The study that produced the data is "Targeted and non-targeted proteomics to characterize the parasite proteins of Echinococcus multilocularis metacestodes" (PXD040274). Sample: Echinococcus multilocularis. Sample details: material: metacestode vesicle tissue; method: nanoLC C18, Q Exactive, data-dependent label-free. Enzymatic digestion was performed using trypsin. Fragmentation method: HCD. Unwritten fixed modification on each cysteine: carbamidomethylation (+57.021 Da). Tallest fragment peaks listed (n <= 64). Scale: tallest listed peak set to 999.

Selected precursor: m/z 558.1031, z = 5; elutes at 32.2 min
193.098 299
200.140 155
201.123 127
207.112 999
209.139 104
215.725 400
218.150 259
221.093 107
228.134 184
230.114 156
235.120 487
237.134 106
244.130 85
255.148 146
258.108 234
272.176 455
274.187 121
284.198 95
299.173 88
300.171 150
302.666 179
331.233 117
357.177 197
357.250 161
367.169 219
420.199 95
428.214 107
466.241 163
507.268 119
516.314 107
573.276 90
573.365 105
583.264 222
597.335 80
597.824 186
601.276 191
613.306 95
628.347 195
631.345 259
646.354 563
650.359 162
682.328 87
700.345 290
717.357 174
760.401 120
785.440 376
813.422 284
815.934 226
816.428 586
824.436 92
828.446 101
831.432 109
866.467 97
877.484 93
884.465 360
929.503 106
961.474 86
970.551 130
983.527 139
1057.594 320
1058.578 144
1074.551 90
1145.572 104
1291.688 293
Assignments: 218.15 y2; 331.23 y3; 573.37 y5; 785.44 y7; 970.55 y9; 1057.59 y10; 597.82 y11++; 1291.69 y12; 646.35 y12++; 760.40 y14++; 507.27 y14+++; 824.44 y15++; 877.48 y24+++; 244.13 b3; 200.14 y2-H2O; 201.12 y2-NH3; 815.93 y15-NH3++; 420.20 b8-NH3++; 929.50 precursor+++; 284.20 int(VLA); 299.17 int(AVQ); 357.18 int(VQE); 367.17 int(TQH); 428.21 int(AVQE); 466.24 int(TQHV)
Interpretation: GVSFTQHVLAVQEVPHSGKPDELLAK
Reliability: 90%
Molecular formula: C125H200N34O38
Calculated monoisotopic mass: 2785.4763 Da
Precursor error: +1.0 ppm
Share of listed intensity explained: 35%
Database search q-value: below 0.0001
Measured neutral mass: 2785.479 Da